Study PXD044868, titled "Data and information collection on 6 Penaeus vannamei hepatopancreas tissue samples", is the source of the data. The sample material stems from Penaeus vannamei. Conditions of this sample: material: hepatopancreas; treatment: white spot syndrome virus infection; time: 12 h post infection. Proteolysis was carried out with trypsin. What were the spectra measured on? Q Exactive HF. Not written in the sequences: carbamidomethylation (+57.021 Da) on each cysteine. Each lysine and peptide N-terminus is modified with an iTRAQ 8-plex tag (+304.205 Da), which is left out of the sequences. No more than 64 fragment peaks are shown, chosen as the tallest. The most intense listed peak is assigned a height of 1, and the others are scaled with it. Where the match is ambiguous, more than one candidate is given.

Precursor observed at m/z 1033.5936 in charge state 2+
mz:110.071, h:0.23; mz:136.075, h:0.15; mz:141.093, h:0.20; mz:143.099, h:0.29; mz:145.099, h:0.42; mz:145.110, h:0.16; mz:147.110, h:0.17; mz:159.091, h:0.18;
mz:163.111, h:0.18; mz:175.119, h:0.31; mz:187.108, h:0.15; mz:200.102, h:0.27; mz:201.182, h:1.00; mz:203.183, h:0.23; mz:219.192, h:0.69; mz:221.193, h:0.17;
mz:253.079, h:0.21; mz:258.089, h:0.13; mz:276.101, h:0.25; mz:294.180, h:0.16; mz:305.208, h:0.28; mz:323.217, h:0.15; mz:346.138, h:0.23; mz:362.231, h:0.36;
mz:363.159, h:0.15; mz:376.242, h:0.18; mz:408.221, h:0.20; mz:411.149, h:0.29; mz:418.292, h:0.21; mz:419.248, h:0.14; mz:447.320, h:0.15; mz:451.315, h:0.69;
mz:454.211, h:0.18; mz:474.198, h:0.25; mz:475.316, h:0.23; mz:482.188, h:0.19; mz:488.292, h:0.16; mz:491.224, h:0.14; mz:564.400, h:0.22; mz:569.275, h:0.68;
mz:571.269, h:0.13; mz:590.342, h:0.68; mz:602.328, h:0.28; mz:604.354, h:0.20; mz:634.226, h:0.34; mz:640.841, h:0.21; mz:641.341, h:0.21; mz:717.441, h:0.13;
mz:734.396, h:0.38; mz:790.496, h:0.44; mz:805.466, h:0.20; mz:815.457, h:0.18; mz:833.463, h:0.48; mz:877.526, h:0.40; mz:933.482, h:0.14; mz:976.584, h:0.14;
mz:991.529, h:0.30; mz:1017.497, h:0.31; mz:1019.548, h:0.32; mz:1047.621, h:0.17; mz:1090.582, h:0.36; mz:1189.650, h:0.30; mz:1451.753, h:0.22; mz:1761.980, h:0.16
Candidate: GLDGSVWAVSPELK (secure)
Modified residues: only the fixed ones
Intensity explained: 34%
Cleavages seen: 11 of 13
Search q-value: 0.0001
Cleavage: one end was not made by the enzyme
Order not fixed by the main ion series: G4-S5, P11-E12
Marked peaks: y1 at 451.315; y2 at 564.400; y4 at 790.496; y5 at 877.526; y6 at 976.584; y7 at 1047.621; b1 at 362.231; b2 at 475.316; b3 at 590.342; b5 at 734.396; b6 at 833.463; b7 at 1019.548; b8 at 1090.582; b9 at 1189.650; b6-H2O at 815.457; a2 at 447.320; a6 at 805.466; immonium W at 159.091